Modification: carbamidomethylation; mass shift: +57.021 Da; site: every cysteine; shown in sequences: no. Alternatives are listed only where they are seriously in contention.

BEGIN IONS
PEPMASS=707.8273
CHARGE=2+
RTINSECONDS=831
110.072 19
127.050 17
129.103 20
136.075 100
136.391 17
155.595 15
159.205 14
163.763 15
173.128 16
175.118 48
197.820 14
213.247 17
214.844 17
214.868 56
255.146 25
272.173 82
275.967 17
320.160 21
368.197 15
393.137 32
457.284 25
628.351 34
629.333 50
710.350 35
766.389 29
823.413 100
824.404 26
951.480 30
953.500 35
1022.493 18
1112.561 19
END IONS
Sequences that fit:
- GGYDAQGHGNSVPR (prob. 0.99)
Theoretical neutral mass: 1413.6385 Da
Precursor mass error: +1.1 ppm
Backbone bonds with an ion: 7 of 13
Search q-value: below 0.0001
Protein: KsdD-like steroid dehydrogenase Rv0785 (Rv0785, P71838)
Residues the ladder does not order: G1-D4, G9-V12
Peak assignments:
175.118	y1
272.173	y2
629.333	y6
766.389	y7
823.413	y8
951.480	y9
1022.493	y10
393.137	b4
255.146	y2-NH3
110.072	imm(H)
136.075	imm(Y)

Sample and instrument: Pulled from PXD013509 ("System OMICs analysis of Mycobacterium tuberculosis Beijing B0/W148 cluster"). Sample species: Mycobacterium tuberculosis. Conditions of this sample: material: cells; medium: Middlebrook 7H9 with OADC; extract: whole-cell lysate, in-gel trypsin digest. The digestion used trypsin. The measurements were made on Q Exactive.